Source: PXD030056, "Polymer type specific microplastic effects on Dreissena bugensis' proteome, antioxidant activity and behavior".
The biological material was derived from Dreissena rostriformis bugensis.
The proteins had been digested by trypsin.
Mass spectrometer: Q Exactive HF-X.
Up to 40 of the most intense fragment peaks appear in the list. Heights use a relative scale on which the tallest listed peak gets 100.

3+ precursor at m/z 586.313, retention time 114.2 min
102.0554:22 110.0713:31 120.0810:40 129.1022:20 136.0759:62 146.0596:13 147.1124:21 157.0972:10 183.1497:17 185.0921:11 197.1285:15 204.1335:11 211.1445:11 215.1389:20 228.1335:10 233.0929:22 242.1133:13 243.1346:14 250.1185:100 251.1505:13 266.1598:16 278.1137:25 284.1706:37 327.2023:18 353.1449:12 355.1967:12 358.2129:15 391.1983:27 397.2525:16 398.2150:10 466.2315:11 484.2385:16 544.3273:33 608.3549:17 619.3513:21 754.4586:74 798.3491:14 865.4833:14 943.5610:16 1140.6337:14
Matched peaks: -
Suggested sequence: no reliable match